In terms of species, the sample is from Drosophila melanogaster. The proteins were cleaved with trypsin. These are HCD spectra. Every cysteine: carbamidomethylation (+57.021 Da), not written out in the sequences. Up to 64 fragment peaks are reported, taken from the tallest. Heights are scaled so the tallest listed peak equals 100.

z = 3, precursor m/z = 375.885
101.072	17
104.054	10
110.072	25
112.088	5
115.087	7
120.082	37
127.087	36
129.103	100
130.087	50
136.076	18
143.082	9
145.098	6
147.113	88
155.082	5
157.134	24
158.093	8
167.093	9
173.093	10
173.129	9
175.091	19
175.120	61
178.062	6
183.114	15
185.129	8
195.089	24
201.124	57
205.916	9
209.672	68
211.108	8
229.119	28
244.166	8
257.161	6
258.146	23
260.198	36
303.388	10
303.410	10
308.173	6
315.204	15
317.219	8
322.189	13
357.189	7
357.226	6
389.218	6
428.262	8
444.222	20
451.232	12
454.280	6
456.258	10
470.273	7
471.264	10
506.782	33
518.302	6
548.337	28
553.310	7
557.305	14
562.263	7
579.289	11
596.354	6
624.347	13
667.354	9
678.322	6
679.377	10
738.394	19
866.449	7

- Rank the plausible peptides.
  LAERVPANQK
P(correct): 99%

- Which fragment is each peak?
  y1 (147.11); y3 (389.22); y5 (557.31); y8²⁺ (471.26); y9²⁺ (506.78); b2 (185.13); b4 (470.27); y1-H2O (129.10); y1-NH3 (130.09); y2-H2O (257.16); y2-NH3 (258.15); a2 (157.13); int(AER) (357.19); int(AERV) (456.26); imm Q (101.07); imm R-NH3 (112.09)